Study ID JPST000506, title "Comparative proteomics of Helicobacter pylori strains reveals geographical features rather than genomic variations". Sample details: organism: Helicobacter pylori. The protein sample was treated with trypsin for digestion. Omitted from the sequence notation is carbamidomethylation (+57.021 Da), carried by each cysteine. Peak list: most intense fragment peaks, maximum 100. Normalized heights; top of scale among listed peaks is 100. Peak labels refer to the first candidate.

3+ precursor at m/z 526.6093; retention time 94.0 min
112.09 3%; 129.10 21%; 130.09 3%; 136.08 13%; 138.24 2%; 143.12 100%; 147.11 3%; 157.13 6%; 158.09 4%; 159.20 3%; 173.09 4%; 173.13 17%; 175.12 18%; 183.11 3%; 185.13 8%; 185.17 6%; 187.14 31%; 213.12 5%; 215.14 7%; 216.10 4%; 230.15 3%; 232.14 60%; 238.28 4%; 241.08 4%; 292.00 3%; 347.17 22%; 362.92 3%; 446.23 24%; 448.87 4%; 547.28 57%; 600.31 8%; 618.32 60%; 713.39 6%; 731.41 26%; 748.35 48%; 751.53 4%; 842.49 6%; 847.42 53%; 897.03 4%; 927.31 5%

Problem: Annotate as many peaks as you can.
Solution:
618.32 y6
232.14 y2
547.28 y5
847.42 b9
748.35 b8
731.41 y7
347.17 y3
175.12 y1
185.13 LA internal
600.31 y6-H2O
713.39 y7-H2O
157.13 LA-CO internal
213.12 b2-NH3
216.10 SAG internal
173.09 AT internal
158.09 y1-NH3
230.15 b2
112.09 R-NH3 immonium

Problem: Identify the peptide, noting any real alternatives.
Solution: KTTDSSAGVLATVDGR
Confidence: very high

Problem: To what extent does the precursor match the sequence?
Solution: A theoretical m/z of 526.6092 puts the error at +0.3 ppm.

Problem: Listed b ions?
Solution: b2, b8 and b9.

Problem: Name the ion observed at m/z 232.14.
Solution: It is y2 at m/z 232.14: the last 2 residues (GR), charge 1+.